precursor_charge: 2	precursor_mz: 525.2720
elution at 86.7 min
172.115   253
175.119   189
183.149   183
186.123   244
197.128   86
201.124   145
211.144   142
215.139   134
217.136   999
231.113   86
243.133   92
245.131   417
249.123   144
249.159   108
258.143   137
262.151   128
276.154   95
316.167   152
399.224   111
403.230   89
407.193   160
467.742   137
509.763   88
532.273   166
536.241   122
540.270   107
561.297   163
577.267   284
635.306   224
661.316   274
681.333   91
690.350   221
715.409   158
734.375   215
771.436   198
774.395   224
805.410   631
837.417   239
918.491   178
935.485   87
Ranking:
1) MLAVVEMEK, 99%
Calculated mass: 1048.5297 Da | Precursor mass error: -0.2 ppm | Share of listed intensity explained: 46% | Cleavages seen: 7 of 8 | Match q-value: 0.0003 | Protein: Phosphoenolpyruvate synthase (ppsA, O67899) | Location: 842-850 | Organism: Aquifex aeolicus | Termini: one end was not made by the enzyme
Assigned peaks: a(2) = 217.14, b(2) = 245.13, y(2)-H2O = 258.14, y(2) = 276.15, b(3) = 316.17, int(AVVE) = 399.22, y(3) = 407.19, y(4) = 536.24, y(5) = 635.31, y(6) = 734.38, b(7) = 774.40, y(7) = 805.41, y(8) = 918.49

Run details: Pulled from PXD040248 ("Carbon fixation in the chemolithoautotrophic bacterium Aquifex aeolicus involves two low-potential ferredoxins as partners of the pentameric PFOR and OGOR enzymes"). The material is from Aquifex aeolicus. Recorded for this sample: strain: VF5; material: cells; medium: SME mineral medium with thiosulfate under H2/CO2; time: late exponential phase; extract: total protein extract (5% SDS), S-Trap digestion. Proteolysis: trypsin. Recorded with HCD fragmentation (instrument: Q Exactive).